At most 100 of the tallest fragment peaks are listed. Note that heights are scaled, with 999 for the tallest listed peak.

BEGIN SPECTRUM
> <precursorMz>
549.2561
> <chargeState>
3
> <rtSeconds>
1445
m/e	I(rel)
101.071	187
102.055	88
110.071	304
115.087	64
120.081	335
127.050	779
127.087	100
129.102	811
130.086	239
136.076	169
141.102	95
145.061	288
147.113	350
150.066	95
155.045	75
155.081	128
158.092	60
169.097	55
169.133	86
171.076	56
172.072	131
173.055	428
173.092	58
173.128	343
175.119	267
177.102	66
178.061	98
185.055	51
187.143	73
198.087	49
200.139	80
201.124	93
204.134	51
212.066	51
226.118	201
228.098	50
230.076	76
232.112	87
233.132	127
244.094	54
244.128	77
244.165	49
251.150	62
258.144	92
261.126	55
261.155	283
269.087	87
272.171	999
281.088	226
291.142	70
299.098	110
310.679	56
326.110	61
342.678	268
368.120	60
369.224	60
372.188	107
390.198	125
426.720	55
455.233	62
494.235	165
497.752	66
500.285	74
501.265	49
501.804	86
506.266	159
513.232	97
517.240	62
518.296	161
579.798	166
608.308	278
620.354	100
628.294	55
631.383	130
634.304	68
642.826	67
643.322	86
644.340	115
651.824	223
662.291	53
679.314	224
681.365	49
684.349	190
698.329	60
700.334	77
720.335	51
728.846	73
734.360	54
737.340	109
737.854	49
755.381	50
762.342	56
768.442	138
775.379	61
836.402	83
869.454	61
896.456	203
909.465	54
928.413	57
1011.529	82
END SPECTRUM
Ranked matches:
1. GDGNSGFNEHLKENK - 99%
Mods: none; Cleavages seen: 12 of 14; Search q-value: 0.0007; Observed mass: 1644.746 Da; Residues the ladder does not order: G1-D2, N8-E9
Peak identities: {"102.06": "imm. E", "110.07": "imm. H", "120.08": "imm. F", "129.10": "y1-H2O", "130.09": "y1-NH3", "145.06": "a2", "147.11": "y1", "155.05": "b2-H2O", "173.06": "b2", "212.07": "b3-H2O", "230.08": "b3", "244.13": "y2-NH3", "261.16": "y2", "326.11": "b4-H2O", "372.19": "y3-H2O", "390.20": "y3", "494.24": "int NEHL", "497.75": "y8-NH3(2+)", "500.29": "y4-H2O", "501.27": "y4-NH3", "506.27": "y8(2+)", "518.30": "y4", "579.80": "y9(2+)", "608.31": "y10(2+)", "631.38": "y5", "642.83": "y11-H2O(2+)", "643.32": "y11-NH3(2+)", "651.82": "y11(2+)", "700.33": "y12-NH3(2+)", "728.85": "y13-NH3(2+)", "768.44": "y6", "1011.53": "y8"}

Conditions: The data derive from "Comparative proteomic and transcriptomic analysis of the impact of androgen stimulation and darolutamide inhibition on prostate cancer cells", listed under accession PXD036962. This one is from Homo sapiens. The sample: strain: VCaP; material: prostate cancer cell line. The protease here was trypsin. Spectra were acquired by HCD fragmentation; the instrument was Q Exactive Plus.